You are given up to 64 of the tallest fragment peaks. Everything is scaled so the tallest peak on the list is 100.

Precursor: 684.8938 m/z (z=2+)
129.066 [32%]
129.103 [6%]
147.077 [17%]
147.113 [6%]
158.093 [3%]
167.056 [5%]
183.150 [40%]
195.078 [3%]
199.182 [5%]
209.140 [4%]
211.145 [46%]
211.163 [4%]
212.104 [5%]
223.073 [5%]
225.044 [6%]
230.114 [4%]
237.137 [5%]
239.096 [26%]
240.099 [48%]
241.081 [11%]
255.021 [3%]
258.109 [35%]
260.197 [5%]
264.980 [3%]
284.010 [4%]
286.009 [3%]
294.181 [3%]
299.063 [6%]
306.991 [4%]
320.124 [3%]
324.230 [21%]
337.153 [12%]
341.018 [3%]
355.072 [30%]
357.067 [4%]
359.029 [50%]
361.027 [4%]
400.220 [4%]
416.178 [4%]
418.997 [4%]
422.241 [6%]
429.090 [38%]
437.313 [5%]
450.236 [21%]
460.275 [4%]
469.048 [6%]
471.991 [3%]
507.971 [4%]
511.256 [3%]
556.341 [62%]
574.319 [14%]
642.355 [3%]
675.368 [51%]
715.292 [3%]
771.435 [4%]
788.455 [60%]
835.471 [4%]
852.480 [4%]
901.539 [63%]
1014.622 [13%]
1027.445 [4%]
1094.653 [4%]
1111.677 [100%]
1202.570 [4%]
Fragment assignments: 147.113 y1 +K, 260.197 y2 +L, 460.275 y4 +AE, 574.319 y5 +N, 675.368 y6 +T, 788.455 y7 +L, 901.539 y8 +L, 1014.622 y9 +L, 1111.677 y10 +P, 556.341 y10^2+, 258.109 b2 +EQ, 129.103 y1-H2O, 771.435 y7-NH3, 1094.653 y10-NH3, 240.099 b2-H2O, 241.081 b2-NH3, 337.153 b3-H2O, 450.236 b4-H2O, 230.114 a2, 183.150 internal PL-CO, 211.145 internal PL, 324.230 internal PLL, 400.220 internal LTNA, 416.178 internal TNAE, 437.313 internal PLLL
Putative peptide: EQPLLLTNAELK - high
PTMs: none; Elemental formula: C61H105N15O20; Theoretical neutral mass: 1367.7660 Da; Precursor error: +5.1 ppm; Bond coverage: 9 of 11; Taxon: Homo sapiens; Neutral mass: 1367.773 Da

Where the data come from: Species of origin: Homo sapiens. Peptide fragmentation: HCD.